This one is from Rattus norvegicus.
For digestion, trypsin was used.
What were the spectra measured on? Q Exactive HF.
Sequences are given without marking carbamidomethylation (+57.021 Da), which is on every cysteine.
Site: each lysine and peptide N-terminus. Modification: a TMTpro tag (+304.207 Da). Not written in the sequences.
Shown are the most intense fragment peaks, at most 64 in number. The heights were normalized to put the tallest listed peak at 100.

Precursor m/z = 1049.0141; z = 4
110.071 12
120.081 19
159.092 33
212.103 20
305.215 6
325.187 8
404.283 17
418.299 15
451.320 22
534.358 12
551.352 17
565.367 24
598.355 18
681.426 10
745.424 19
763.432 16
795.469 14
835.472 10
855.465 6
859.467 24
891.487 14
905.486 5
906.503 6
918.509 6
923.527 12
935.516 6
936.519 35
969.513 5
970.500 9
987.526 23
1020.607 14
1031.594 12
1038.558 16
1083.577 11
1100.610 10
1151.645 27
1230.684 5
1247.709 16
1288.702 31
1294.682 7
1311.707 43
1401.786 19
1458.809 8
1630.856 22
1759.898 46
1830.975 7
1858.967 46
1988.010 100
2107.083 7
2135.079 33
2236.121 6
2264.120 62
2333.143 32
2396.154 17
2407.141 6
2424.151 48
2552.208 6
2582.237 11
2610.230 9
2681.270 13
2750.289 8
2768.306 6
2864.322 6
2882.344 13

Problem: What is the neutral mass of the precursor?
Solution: Result 4192.027 Da; calc: (m/z − 1.00728) × 4.

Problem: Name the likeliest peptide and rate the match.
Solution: VFPDQFIHLGGDEVEFECWASNPNIQNFM(ox)K
Reliability: firm

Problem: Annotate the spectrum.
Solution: 451.320 y1 +K; 598.355 y2 +M(ox); 745.424 y3 +F; 859.467 y4 +N; 987.526 y5 +Q; 1100.610 y6 +I; 1311.707 y8 +PN; 404.283 b1 +V; 551.352 b2 +F; 763.432 b4 +PD; 891.487 b5 +Q; 1038.558 b6 +F; 1151.645 b7 +I; 1288.702 b8 +H; 1401.786 b9 +L; 1458.809 b10 +G; 1630.856 b12 +GD; 1759.898 b13 +E; 1858.967 b14 +V; 1988.010 b15 +E; 2135.079 b16 +F; 2264.120 b17 +E; 2424.151 b18 +C; 2610.230 b19 +W; 2681.270 b20 +A; 2768.306 b21 +S; 2882.344 b22 +N; 534.358 y2-CH4SO; 681.426 y3-CH4SO; 795.469 y4-CH4SO; 923.527 y5-CH4SO; 970.500 y5-NH3; 1083.577 y6-NH3; 1247.709 y8-CH4SO; 1294.682 y8-NH3; 2407.141 b18-NH3; 2750.289 b21-H2O; 2864.322 b22-H2O; 1830.975 a14; 2107.083 a16; 2236.121 a17; 2396.154 a18; 2582.237 a19; 212.103 int. NP; 325.187 int. PNI; 110.071 imm(H); 120.081 imm(F); 159.092 imm(W); 305.215 cleaved tag